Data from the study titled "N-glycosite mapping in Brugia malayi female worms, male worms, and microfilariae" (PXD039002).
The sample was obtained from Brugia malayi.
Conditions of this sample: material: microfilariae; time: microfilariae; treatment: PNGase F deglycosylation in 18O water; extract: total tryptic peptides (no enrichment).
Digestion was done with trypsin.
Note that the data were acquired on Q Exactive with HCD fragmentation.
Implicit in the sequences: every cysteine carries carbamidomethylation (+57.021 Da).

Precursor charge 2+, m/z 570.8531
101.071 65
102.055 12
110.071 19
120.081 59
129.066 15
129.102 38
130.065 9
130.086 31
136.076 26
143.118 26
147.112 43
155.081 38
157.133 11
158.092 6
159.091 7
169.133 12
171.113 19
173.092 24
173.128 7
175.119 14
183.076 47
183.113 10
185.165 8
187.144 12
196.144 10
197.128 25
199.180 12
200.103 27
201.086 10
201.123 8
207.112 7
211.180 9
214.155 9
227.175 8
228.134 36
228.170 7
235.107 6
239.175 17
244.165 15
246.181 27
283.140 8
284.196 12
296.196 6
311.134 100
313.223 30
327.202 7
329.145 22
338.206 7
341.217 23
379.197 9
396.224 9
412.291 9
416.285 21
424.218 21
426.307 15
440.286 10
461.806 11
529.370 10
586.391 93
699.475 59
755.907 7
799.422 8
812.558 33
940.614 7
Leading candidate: EAQLLGLGLVK
ID confidence: firm
Mods: none
Calculated mass: 1139.6914 Da
Mass error: +0.2 ppm
Share of listed intensity explained: 63%
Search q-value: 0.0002
Residues whose order the peaks leave open: E1-A2, G8-L9
Peak labels: 311.134: b3-H2O | 586.391: y6 | 101.071: immonium Q | 699.475: y7 | 183.076: b2-H2O | 147.112: y1 | 129.102: y1-H2O | 228.134: int GLG | 812.558: y8 | 130.086: y1-NH3 | 246.181: y2 | 200.103: int AQ | 143.118: int LG-CO | 173.092: a2 | 341.217: int LGLG | 329.145: b3 | 424.218: b4-H2O | 416.285: y4 | 171.113: int LG | 199.180: int LL-CO | 284.196: int LLG | 102.055: a1 | 529.370: y5 | 201.086: b2 | 227.175: int LL | 228.170: y2-H2O | 940.614: y9